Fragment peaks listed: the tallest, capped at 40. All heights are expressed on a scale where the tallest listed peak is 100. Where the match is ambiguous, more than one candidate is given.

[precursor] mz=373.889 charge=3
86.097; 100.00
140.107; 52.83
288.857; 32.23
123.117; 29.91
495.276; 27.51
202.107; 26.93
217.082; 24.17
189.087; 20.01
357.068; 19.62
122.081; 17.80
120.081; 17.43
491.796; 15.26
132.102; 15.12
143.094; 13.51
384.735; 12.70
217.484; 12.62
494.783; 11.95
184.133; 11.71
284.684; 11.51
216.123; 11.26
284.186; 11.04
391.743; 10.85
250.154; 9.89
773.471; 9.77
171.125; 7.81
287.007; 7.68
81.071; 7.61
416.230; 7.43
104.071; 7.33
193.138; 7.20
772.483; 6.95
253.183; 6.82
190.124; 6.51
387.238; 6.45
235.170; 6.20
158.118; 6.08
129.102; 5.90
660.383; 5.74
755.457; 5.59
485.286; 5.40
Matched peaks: {"y1 +L": 132.102, "b2 +SE": 217.082, "b8++": 494.783, "y6-NH3": 773.471, "y6-NH3++": 387.238, "a2": 189.087, "Imm-L/I": 86.097, "Imm-F": 120.081}
Sequence: SELKRLFNL
How sure: good, 85%
Other possibilities: none found
Mods: none; Elemental formula: C51H86N14O14; Intensity explained: 32%; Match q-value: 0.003; From protein: DNA-directed RNA polymerase III subunit RPC5 (POLR3E, Q9NVU0); Protein positions: 579-587

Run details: The sample was sourced from Homo sapiens. Sample details: strain: HMy2.C1R transfected with HLA-B*40:02; material: B lymphoblastoid cells; extract: HLA class I-bound peptides (W6/32 immunoaffinity, acid elution). The spectra come from peptides that were not subjected to protease digestion. Instrument used: Q Exactive. Fragmentation used: HCD.